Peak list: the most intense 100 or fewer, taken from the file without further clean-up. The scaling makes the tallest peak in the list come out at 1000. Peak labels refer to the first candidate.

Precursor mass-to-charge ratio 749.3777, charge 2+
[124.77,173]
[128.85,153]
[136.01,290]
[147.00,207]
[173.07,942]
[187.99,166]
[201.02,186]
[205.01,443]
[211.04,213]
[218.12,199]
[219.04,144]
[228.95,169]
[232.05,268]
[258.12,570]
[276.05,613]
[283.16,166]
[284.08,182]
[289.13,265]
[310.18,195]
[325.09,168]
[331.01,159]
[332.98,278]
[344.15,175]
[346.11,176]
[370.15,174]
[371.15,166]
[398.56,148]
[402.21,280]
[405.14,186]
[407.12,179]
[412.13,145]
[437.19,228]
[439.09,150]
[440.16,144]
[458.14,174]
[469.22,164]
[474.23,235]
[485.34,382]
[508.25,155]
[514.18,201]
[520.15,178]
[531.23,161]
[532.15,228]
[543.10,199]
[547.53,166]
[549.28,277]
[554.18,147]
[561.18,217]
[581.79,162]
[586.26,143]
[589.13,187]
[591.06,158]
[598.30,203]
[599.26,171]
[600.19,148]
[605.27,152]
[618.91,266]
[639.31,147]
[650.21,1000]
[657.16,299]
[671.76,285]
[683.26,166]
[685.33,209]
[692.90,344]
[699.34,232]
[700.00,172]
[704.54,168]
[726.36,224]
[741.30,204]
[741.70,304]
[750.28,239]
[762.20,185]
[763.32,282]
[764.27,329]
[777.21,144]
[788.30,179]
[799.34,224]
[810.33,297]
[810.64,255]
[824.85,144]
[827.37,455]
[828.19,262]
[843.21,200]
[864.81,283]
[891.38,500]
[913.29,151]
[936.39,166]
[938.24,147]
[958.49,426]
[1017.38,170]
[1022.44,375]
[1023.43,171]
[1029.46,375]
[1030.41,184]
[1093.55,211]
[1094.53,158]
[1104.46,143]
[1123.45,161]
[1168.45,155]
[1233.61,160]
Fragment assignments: 147.00 = y1 +K | 218.12 = y2 +A | 289.13 = y3 +A | 402.21 = y4 +L | 549.28 = y5 +M[+15.9949] | 763.32 = y7 +TL | 891.38 = y8 +Q | 1022.44 = y9 +M | 1093.55 = y10 +A | 201.02 = b2 +SI | 258.12 = b3 +G | 405.14 = b4 +M[+15.9949] | 531.23 = y5-H2O | 458.14 = b5-H2O | 589.13 = b6-H2O | 173.07 = a2 | 1023.43 = y9 M+1 | 1094.53 = y10 M+1
Candidates, best first:
1. SIGM[+15.9949]AMQTLM[+15.9949]LAAK [0.98]
Modified residues: oxidation on M4 and oxidation on M10; Monoisotopic mass: 1496.7401 Da; Matched intensity: 23%; Organism: Trichodesmium erythraeum; Observed mass: 1496.741 Da; Stretches of unproven order: S1-I2, T8-L9

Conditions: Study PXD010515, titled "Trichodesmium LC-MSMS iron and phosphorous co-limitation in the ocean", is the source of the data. Sample from Trichodesmium erythraeum IMS101. Sample conditions: strain: IMS101. Proteins were subjected to digestion with trypsin. These spectra were measured on Orbitrap Fusion. Fragments were measured at unit resolution, so match them within 0.5 m/z.